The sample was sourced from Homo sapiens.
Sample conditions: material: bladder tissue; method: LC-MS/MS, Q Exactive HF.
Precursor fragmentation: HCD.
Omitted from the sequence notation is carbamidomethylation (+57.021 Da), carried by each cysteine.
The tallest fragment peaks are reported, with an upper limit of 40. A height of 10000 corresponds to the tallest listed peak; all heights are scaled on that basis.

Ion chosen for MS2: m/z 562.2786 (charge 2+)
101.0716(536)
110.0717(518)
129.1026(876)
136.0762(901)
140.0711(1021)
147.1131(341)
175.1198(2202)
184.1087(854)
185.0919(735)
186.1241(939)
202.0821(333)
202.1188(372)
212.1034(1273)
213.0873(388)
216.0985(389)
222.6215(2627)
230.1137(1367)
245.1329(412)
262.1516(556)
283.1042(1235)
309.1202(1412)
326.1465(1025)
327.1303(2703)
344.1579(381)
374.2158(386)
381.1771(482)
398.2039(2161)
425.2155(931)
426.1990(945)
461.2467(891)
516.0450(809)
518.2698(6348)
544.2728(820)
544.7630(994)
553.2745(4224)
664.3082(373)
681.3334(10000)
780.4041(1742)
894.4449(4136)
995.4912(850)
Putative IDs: {"QTNVYGSAQR": "99%"}
PTMs: none | Elemental formula: C46H74N16O17 | Error: +0.8 ppm | Protein: Heterogeneous nuclear ribonucleoprotein U-like protein 1 (HNRNPUL1, Q9BUJ2) | Residues: 506-515 | Species: Homo sapiens | Observed mass: 1122.543 Da | Order not fixed by the main ion series: A8-Q9
Ions assigned: 101.0716 = a1 | 136.0762 = Imm-Y | 175.1198 = y1 | 202.1188 = a2 | 212.1034 = b2-H2O | 213.0873 = b2-NH3 | 216.0985 = int TN | 230.1137 = b2 | 326.1465 = b3-H2O | 327.1303 = b3-NH3 | 344.1579 = b3 | 374.2158 = y3 | 425.2155 = b4-H2O | 426.1990 = b4-NH3 | 461.2467 = y4 | 518.2698 = y5 | 553.2745 = precursor-H2O++ | 664.3082 = y6-NH3 | 681.3334 = y6 | 780.4041 = y7 | 894.4449 = y8 | 995.4912 = y9